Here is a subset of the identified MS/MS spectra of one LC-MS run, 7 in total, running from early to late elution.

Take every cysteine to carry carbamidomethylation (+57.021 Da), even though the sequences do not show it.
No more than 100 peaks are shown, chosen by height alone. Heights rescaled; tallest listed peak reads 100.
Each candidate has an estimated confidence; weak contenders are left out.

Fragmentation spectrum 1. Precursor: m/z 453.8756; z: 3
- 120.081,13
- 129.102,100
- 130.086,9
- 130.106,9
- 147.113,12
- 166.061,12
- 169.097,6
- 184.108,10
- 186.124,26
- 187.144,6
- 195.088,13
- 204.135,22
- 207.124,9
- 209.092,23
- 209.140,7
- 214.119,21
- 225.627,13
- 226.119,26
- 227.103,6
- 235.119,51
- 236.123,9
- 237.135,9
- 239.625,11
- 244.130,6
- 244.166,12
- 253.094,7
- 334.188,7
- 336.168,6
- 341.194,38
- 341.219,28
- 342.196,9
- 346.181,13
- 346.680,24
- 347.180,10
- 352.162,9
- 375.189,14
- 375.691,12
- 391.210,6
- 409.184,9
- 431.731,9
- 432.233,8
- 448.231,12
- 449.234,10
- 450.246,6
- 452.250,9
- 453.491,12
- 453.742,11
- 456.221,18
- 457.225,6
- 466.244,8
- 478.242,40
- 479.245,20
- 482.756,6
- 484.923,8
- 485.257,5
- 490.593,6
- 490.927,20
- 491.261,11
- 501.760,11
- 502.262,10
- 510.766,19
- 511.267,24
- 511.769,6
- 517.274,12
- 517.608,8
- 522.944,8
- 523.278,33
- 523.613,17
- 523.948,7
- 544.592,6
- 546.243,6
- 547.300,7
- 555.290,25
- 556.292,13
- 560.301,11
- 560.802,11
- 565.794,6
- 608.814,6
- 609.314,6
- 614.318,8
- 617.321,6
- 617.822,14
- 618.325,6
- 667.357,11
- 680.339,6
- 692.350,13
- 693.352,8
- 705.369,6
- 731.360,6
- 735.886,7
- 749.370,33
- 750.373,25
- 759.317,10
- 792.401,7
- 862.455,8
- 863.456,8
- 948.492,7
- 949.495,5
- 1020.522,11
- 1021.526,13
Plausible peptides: {"KSPSEDDMEPPK": "highly likely, 90%"}
Share of listed intensity explained: 14% | Order not fixed by the main ion series: K1-D7, M8-E9
Ions assigned: 129.102 -> y1-H2O | 341.219 -> y3 | 147.113 -> y1 | 244.166 -> y2 | 759.317 -> b7 | 130.086 -> y1-NH3 | 452.250 -> y4-H2O | 130.106 -> y1-H2O+i
Probably mixed in: DKPHVNVGTIGHVDHGK/4 at m/z 453.24, with 204.135 -> y2 | 244.130 -> b2 | 341.194 -> y3 | 456.221 -> y4 | 478.242 -> b4 | 555.290 -> y5 | 692.350 -> y6 | 749.370 -> y7 | 862.455 -> y8 | 948.492 -> b9 | 1020.522 -> y10

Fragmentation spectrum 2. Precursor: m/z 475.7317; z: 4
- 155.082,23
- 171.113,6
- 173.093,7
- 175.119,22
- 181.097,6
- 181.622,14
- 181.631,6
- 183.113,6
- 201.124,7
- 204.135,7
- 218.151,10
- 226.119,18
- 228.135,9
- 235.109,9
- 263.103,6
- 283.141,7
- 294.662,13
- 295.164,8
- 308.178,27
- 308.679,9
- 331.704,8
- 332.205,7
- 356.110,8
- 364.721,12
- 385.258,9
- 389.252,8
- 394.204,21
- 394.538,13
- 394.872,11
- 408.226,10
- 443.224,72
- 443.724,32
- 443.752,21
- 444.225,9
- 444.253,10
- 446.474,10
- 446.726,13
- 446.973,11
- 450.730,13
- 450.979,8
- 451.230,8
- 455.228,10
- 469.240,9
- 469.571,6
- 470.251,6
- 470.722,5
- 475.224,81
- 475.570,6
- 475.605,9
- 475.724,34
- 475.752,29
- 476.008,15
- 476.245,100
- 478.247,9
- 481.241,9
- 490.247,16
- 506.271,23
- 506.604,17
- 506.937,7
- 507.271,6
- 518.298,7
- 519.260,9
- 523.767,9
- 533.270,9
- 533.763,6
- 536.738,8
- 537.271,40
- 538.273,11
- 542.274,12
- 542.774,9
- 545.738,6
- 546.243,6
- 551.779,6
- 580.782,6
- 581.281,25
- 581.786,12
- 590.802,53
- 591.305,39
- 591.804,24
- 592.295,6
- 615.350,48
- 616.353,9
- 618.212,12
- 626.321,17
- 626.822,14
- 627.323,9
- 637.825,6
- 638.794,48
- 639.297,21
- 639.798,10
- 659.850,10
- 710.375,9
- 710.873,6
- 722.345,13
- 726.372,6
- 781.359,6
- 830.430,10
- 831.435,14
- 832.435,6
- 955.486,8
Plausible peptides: {"EAKPEPM[Oxidation]EEDLPENKK": "highly likely, 90%"}
Share of listed intensity explained: 17% | Order not fixed by the main ion series: E1-D10, N14-K16
Ions assigned: 615.350 -> y5 | 537.271 -> b5-H2O | 308.178 -> y5(2+) | 542.274 -> y9-H2O(2+) | 364.721 -> y6(2+) | 618.212 -> int(PM[Oxidation]EED) | 538.273 -> b5-H2O+i | 408.226 -> b4-H2O | 308.679 -> y5(2+)+i | 478.247 -> y8-NH3(2+) | 542.774 -> y9-H2O(2+)+i | 616.353 -> y5+i | 469.240 -> int(PENK) | 955.486 -> y8-NH3 | 389.252 -> y3 | 173.093 -> a2 | 518.298 -> y4 | 781.359 -> b7-H2O

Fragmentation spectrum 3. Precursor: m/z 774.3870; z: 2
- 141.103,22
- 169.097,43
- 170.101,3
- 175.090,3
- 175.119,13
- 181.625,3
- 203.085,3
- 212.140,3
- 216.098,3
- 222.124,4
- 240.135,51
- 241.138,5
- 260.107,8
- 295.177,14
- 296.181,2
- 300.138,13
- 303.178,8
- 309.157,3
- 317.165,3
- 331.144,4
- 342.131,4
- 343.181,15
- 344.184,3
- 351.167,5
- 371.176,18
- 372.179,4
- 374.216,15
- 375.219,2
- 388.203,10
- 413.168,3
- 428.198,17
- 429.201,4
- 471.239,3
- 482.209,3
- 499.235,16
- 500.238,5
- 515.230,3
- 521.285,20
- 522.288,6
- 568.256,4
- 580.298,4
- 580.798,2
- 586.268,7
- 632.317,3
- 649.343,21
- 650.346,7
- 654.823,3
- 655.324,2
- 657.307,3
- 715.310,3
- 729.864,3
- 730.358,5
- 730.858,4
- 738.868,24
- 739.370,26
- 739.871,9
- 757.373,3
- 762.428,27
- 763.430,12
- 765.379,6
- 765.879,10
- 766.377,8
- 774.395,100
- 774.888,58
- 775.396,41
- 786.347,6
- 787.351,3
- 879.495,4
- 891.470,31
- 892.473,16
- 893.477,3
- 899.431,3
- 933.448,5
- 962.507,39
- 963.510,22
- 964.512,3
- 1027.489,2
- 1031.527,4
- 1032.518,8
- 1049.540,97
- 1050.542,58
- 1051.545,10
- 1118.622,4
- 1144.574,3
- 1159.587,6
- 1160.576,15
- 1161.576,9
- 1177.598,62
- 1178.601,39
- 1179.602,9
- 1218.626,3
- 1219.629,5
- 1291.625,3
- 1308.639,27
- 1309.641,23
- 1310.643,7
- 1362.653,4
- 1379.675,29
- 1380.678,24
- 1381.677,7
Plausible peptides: {"APAMQSAELQFAQR": "almost certain, 99%"}
Share of listed intensity explained: 79% | Order not fixed by the main ion series: none
Ions assigned: 1049.540 -> y9 | 1177.598 -> y10 | 1050.542 -> y9+i | 240.135 -> b3 | 169.097 -> b2 | 962.507 -> y8 | 1178.601 -> y10+i | 891.470 -> y7 | 1379.675 -> y12 | 1308.639 -> y11 | 762.428 -> y6 | 739.370 -> y13(2+)+i | 738.868 -> y13(2+) | 1380.678 -> y12+i | 1309.641 -> y11+i | 141.103 -> a2 | 963.510 -> y8+i | 649.343 -> y5 | 521.285 -> y4 | 371.176 -> b4 | 428.198 -> int(PAMQ) | 892.473 -> y7+i | 499.235 -> b5 | 1160.576 -> y10-NH3 | 374.216 -> y3 | 343.181 -> a4 | 300.138 -> int(PAM) | 175.119 -> y1 | 763.430 -> y6+i | 765.879 -> precursor-NH3(2+) | 1051.545 -> y9+2i | 739.871 -> y13(2+)+2i | 1179.602 -> y10+2i | 1161.576 -> y10-NH3+i | 1032.518 -> y9-NH3 | 303.178 -> y2 | 766.377 -> precursor-NH3(2+)+i | 260.107 -> int(MQ) | 650.346 -> y5+i | 1381.677 -> y12+2i | 586.268 -> b6 | 1310.643 -> y11+2i | 786.347 -> b8 | 765.379 -> precursor-H2O(2+) | 522.288 -> y4+i | 1159.587 -> y10-H2O | 241.138 -> b3+i | 730.358 -> y13-NH3(2+) | 500.238 -> b5+i | 730.858 -> y13-NH3(2+)+i | 580.298 -> y10-H2O(2+) | 568.256 -> b6-H2O | 372.179 -> b4+i | 222.124 -> b3-H2O | 1031.527 -> y9-H2O | 1362.653 -> y12-NH3 | 331.144 -> int(AMQ) | 429.201 -> int(PAMQ)+i | 899.431 -> b9 | 471.239 -> a5 | 216.098 -> int(QS) | 515.230 -> int(PAMQS) | 964.512 -> y8+2i | 170.101 -> b2+i | 632.317 -> y5-NH3 | 657.307 -> b7 | 729.864 -> y13-H2O(2+) | 787.351 -> b8+i | 654.823 -> y11(2+) | 212.140 -> a3 | 482.209 -> b5-NH3 | 175.090 -> int(AM-CO) | 203.085 -> int(AM) | 893.477 -> y7+2i | 344.184 -> a4+i | 580.798 -> y10-H2O(2+)+i | 655.324 -> y11(2+)+i | 375.219 -> y3+i | 1027.489 -> b10

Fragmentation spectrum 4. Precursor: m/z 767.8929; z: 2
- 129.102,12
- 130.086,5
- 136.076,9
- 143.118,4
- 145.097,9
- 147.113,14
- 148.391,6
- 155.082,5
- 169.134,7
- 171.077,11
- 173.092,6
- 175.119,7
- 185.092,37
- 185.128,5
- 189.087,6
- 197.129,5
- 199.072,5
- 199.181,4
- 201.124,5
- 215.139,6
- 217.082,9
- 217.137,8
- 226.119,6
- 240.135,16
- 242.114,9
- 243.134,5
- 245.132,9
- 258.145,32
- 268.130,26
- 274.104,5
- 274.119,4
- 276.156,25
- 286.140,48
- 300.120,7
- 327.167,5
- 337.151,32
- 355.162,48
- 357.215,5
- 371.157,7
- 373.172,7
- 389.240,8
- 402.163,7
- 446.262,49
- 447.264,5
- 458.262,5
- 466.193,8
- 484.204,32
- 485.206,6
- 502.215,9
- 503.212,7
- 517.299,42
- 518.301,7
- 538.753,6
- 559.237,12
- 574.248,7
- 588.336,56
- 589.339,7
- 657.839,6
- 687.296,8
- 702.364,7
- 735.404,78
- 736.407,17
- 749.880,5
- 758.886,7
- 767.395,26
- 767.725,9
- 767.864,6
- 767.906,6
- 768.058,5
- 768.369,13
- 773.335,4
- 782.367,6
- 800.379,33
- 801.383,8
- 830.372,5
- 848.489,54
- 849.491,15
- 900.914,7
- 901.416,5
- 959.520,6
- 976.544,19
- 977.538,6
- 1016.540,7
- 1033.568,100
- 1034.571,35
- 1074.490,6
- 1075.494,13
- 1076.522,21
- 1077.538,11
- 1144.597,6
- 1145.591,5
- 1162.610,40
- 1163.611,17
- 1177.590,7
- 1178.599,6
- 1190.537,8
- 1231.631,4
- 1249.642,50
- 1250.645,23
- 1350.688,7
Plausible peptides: {"[Acetyl]-AATSEGQLFAAGIEK": "almost certain, 99%"}
Share of listed intensity explained: 75% | Order not fixed by the main ion series: A1-A2
Ions assigned: 1033.568 -> y10 | 735.404 -> y7 | 588.336 -> y6 | 848.489 -> y8 | 1249.642 -> y12 | 446.262 -> y4 | 286.140 -> b3 | 355.162 -> b4-H2O | 517.299 -> y5 | 1162.610 -> y11 | 185.092 -> b2 | 1034.571 -> y10+i | 800.379 -> b8 | 484.204 -> b5-H2O | 258.145 -> a3 | 268.130 -> b3-H2O | 276.156 -> y2 | 1250.645 -> y12+i | 976.544 -> y9 | 736.407 -> y7+i | 1163.611 -> y11+i | 849.491 -> y8+i | 147.113 -> y1 | 129.102 -> y1-H2O | 559.237 -> b6 | 171.077 -> int(TS-H2O) | 217.082 -> int(SE) | 145.097 -> int(AT-CO) | 502.215 -> b5 | 389.240 -> y3 | 801.383 -> b8+i | 687.296 -> b7 | 758.886 -> precursor-H2O(2+) | 1350.688 -> y13 | 373.172 -> b4 | 402.163 -> int(SEGQ) | 589.339 -> y6+i | 518.301 -> y5+i | 1016.540 -> y10-NH3 | 702.364 -> y14-H2O(2+) | 1144.597 -> y11-H2O | 215.139 -> int(IE-CO) | 959.520 -> y9-NH3 | 485.206 -> b5-H2O+i | 173.092 -> int(AT) | 189.087 -> int(TS) | 782.367 -> b8-H2O | 447.264 -> y4+i | 243.134 -> int(IE) | 130.086 -> y1-NH3 | 274.104 -> int(SEG) | 199.072 -> int(SE-H2O) | 1145.591 -> y11-H2O+i | 155.082 -> int(AT-H2O) | 1231.631 -> y12-H2O

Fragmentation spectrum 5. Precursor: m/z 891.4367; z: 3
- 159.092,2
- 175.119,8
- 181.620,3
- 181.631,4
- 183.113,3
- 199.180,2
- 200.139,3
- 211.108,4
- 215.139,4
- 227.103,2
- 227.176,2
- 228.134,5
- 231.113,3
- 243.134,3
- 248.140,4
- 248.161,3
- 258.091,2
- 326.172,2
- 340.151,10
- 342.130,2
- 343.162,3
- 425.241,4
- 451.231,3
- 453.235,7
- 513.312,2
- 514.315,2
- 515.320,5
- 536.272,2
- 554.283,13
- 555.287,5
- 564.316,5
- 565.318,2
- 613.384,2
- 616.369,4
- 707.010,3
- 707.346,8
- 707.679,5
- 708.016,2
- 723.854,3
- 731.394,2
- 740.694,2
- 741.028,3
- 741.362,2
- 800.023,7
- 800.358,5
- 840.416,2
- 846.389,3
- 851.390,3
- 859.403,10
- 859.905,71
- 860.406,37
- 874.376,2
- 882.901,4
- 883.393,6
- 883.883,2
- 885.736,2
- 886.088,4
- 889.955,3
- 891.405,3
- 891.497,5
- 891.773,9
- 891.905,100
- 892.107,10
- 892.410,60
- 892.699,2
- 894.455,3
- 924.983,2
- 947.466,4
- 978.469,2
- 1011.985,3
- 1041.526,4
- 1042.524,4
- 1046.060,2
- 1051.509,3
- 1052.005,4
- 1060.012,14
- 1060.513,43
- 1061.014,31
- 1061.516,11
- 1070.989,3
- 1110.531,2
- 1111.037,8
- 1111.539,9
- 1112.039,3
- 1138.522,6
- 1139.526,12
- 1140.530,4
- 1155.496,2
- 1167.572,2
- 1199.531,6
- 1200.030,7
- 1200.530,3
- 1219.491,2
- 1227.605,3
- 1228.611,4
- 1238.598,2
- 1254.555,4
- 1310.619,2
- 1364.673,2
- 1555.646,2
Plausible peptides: {"[Gln->pyro-Glu]-QVELTPEDVKDAHWFYDTPGITK": "almost certain, 99%"}
Share of listed intensity explained: 14% | Order not fixed by the main ion series: Q1-V2, P6-A12, P19-I21, T22-K23
Ions assigned: 1060.012 -> y18(2+) | 554.283 -> b5 | 340.151 -> b3 | 453.235 -> b4 | 555.287 -> b5+i | 515.320 -> y5 | 1042.524 -> y9+i | 1041.526 -> y9 | 616.369 -> y6 | 1228.611 -> y10+i | 425.241 -> a4 | 211.108 -> b2 | 1227.605 -> y10 | 1070.989 -> b18-NH3(2+) | 248.161 -> y2 | 894.455 -> y8 | 183.113 -> a2 | 1110.531 -> y19(2+) | 159.092 -> immonium W | 536.272 -> b5-H2O | 342.130 -> int(PED) | 731.394 -> y7 | 1364.673 -> y11

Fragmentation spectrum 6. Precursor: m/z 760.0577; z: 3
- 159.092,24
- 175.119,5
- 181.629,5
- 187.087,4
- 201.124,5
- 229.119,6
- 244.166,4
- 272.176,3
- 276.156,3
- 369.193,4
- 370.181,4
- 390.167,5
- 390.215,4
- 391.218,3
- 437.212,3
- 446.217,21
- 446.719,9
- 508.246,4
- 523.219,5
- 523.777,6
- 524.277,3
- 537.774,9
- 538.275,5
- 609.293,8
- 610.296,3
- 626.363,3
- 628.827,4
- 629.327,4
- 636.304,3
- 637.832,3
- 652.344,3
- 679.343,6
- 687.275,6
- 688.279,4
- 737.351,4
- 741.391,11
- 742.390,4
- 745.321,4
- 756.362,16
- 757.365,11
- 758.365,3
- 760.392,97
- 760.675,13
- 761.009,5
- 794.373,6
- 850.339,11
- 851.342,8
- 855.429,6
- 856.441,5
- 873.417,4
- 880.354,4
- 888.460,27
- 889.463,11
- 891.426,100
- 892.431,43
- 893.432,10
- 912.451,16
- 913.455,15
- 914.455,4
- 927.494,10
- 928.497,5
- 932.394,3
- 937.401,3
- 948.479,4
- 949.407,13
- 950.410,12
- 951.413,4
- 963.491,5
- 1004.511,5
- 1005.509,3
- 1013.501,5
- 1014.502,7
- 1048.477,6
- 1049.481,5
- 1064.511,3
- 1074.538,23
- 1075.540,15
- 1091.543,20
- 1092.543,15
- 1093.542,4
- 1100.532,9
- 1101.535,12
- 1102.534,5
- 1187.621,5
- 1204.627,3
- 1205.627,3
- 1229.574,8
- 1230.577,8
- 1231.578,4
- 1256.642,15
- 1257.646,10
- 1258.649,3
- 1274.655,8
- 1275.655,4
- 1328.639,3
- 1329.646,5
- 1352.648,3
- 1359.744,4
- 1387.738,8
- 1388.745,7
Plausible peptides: {"LRDIQDFWISLPGTLCSEK": "almost certain, 99%"}
Share of listed intensity explained: 52% | Order not fixed by the main ion series: L1-Q5, C16-S17, E18-K19
Ions assigned: 891.426 -> y8 | 892.431 -> y8+i | 888.460 -> b7 | 159.092 -> immonium W | 1074.538 -> b8 | 446.217 -> y8(2+) | 1091.543 -> y10 | 1075.540 -> b8+i | 1256.642 -> b10-H2O | 1092.543 -> y10+i | 889.463 -> b7+i | 741.391 -> b6 | 1257.646 -> b10-H2O+i | 893.432 -> y8+2i | 446.719 -> y8(2+)+i | 537.774 -> b8(2+) | 1274.655 -> b10 | 1387.738 -> b11 | 1388.745 -> b11+i | 794.373 -> y7 | 229.119 -> int(DI) | 538.275 -> b8(2+)+i | 1004.511 -> y9 | 523.219 -> y4 | 1187.621 -> b9 | 201.124 -> int(IS) | 873.417 -> y8-H2O | 742.390 -> b6+i | 629.327 -> b10-H2O(2+)+i | 628.827 -> b10-H2O(2+) | 1093.542 -> y10+2i | 1275.655 -> b10+i | 737.351 -> y6 | 1359.744 -> a11 | 626.363 -> b5 | 1205.627 -> y11+i | 637.832 -> b10(2+) | 1005.509 -> y9+i | 1204.627 -> y11 | 276.156 -> y2 | 437.212 -> y8-H2O(2+) | 636.304 -> y5 | 1258.649 -> b10-H2O+2i

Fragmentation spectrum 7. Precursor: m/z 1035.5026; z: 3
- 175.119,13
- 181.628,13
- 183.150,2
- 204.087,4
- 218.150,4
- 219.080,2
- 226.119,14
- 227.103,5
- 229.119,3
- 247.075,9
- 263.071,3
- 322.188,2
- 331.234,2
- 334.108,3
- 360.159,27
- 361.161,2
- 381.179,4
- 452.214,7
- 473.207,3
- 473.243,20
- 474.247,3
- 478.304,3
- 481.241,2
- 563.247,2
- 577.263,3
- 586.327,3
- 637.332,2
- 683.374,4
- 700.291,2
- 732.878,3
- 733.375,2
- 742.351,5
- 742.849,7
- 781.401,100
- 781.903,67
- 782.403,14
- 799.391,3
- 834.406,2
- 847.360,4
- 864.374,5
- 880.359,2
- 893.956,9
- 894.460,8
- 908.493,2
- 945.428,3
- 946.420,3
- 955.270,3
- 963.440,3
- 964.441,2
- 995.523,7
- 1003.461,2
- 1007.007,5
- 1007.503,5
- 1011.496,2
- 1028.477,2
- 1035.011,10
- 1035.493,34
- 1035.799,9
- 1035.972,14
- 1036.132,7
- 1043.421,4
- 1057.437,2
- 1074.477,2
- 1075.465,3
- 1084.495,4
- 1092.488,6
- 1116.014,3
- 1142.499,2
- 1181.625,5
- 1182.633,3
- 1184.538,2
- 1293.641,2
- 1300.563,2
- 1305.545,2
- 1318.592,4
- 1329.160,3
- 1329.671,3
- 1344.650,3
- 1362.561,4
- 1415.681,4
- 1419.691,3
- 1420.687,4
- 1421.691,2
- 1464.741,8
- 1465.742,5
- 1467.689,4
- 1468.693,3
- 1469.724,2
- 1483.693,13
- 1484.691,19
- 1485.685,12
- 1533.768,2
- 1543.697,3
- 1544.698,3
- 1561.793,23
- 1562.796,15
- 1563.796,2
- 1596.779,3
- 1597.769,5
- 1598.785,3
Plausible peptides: {"VESNFGTEVEPEPQPPGESVSGMLEFLAK": "almost certain, 99%"}
Share of listed intensity explained: 57% | Order not fixed by the main ion series: V1-E2, S3-F5, G6-E8, P11-E12, P13-Q14, P16-E18, S19-V20, G22-E25, A28-K29
Ions assigned: 781.401 -> y15(2+) | 781.903 -> y15(2+)+i | 1035.493 -> precursor(3+) | 1561.793 -> y15 | 1562.796 -> y15+i | 782.403 -> y15(2+)+2i | 226.119 -> int(PQ) | 893.956 -> y17(2+) | 1464.741 -> y14 | 894.460 -> y17(2+)+i | 995.523 -> y9 | 452.214 -> int(PEPQ) | 1092.488 -> b10 | 227.103 -> int(EP) | 1007.503 -> y19(2+)+i | 1181.625 -> y11 | 1465.742 -> y14+i | 1007.007 -> y19(2+) | 864.374 -> b8 | 381.179 -> int(PPGE) | 1318.592 -> b12 | 218.150 -> y2 | 946.420 -> b9-NH3 | 945.428 -> b9-H2O | 229.119 -> b2 | 1544.698 -> b14+i | 1543.697 -> b14 | 478.304 -> y4 | 577.263 -> b5 | 732.878 -> y14(2+) | 1075.465 -> b10-NH3 | 963.440 -> b9 | 1182.633 -> y11+i | 1293.641 -> y12-NH3 | 1563.796 -> y15+2i | 908.493 -> y8 | 964.441 -> b9+i | 1300.563 -> b12-H2O | 733.375 -> y14(2+)+i | 331.234 -> y3 | 1074.477 -> b10-H2O

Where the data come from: Sampled organism(s): Cricetulus griseus. Cells treated briefly with cycloheximide, pelleted, RIPA lysis with sonication, semi-automated SP3 tryptic digestion; nano-LC C18 (50 cm PepMap) 140 min gradient, Orbitrap Eclipse positive-mode DDA with HCD, Orbitrap MS2. Sample conditions: strain: CHO-K1GS (non-antibody producing); material: cell pellet; medium: CD FortiCHO with 4 mM L-glutamine; treatment: cycloheximide before harvest; dose: 100 µg/ml for 5 min; time: 96 h (exponential phase). Cleavage enzyme: trypsin. The instrument in this experiment was Orbitrap Eclipse; ions were fragmented by HCD.